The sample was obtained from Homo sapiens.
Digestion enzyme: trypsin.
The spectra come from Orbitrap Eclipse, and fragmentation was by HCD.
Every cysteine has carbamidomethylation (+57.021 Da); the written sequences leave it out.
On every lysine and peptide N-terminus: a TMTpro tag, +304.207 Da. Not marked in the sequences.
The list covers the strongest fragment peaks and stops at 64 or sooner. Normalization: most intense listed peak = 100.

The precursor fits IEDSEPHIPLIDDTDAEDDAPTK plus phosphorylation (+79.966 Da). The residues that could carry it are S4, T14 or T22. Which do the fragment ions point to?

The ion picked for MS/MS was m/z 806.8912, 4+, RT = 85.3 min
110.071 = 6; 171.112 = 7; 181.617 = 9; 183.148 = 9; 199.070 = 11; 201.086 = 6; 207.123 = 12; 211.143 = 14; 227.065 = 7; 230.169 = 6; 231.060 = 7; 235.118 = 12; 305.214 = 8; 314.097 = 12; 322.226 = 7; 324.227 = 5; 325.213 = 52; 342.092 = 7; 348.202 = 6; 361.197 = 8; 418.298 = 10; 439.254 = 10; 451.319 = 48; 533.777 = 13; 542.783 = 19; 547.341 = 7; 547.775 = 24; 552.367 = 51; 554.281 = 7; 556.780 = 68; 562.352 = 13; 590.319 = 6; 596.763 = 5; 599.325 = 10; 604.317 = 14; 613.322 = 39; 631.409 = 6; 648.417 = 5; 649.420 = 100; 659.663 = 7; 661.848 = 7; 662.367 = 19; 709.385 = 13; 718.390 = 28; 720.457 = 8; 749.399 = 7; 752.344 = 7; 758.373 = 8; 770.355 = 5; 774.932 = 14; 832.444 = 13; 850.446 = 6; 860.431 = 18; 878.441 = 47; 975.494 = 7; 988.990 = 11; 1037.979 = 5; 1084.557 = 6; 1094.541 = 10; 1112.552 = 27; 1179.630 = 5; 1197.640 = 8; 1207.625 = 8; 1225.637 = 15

site: T14 | peptide: IEDSEPHIPLIDDT[Phospho]DAEDDAPTK. Looking at y3 2+ at 325.213, y2 at 552.367 and y3 at 649.420, the match is with T14, not with T22. ion(s): b7 2+ at 556.780, b8 2+ at 613.322 and b5 at 878.441 | fits: T14 | does not fit: S4.

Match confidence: 99%
Assignments: {"imm(H)": 110.07, "int(IP-CO)": 183.15, "int(AE)": 201.09, "int(PH-CO)": 207.12, "int(IP)": 211.14, "int(DD)": 231.06, "int(PH)": 235.12, "cleaved tag": 305.21, "int(IPL)": 324.23, "y3 2+": 325.21, "int(PHI)": 348.20, "b1": 418.30, "int(PLID)": 439.25, "y1": 451.32, "b2": 547.34, "b7-H2O 2+": 547.78, "y2": 552.37, "int(PLIDD)": 554.28, "b7 2+": 556.78, "b8-H2O 2+": 604.32, "b8 2+": 613.32, "y3-H2O": 631.41, "y3": 649.42, "b9 2+": 661.85, "b3": 662.37, "b10-H2O 2+": 709.39, "b10 2+": 718.39, "y4": 720.46, "b4": 749.40, "b11 2+": 774.93, "b12 2+": 832.44, "a5": 850.45, "b5-H2O": 860.43, "b5": 878.44, "b6": 975.49, "b15-H3PO4 2+": 988.99, "b15 2+": 1037.98, "a7": 1084.56, "b7-H2O": 1094.54, "b7": 1112.55, "a8": 1197.64, "b8-H2O": 1207.63, "b8": 1225.64}